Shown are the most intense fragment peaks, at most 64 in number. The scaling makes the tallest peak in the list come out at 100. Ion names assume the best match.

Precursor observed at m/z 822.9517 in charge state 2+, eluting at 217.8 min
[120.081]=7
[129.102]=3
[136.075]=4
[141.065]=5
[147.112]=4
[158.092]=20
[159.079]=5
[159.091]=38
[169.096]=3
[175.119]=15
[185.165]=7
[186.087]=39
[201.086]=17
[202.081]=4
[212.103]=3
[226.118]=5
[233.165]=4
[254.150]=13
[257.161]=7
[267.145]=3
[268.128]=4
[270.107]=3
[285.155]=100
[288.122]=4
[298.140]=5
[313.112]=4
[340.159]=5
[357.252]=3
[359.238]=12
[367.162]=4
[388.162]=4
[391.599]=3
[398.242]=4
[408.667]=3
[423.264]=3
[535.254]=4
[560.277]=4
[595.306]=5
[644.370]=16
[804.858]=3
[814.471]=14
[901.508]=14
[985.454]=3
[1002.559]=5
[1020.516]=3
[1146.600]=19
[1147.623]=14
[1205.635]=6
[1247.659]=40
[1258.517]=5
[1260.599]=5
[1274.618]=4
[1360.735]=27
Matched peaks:
- y1 +R, 175.119
- y3 +IA, 359.238
- y6 +GLD, 644.370
- y8 +GI, 814.471
- y9 +S, 901.508
- y10 +T, 1002.559
- y12 +GS, 1146.600
- y13 +T, 1247.659
- y14 +I, 1360.735
- b2 +NA, 186.087
- b3 +V, 285.155
- b4 +I, 398.242
- b3-H2O, 267.145
- b3-NH3, 268.128
- a2, 158.092
- a3, 257.161
First choice: NAVITGSTSGIGLDIAR
Confidence in the match: 99%
Alternatives: none in contention
Chemical formula: C69H121N21O25
Calculated monoisotopic mass: 1643.8842 Da
Precursor mass error: +2.8 ppm
Protein: 3-oxoacyl-[acyl-carrier-protein] reductase (TRIADDRAFT_28580, B3S461)
Location: 6-22
Neutral mass: 1643.889 Da
Stretches of unproven order: N1-A2, G6-S7, G10-I11, G12-D14, I15-A16

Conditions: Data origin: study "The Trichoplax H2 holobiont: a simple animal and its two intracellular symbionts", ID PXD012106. The sample analysed here came from Trichoplax sp. H2. Conditions of this sample: material: whole animals. Digested with trypsin. Note that the data were acquired on Q Exactive with HCD fragmentation.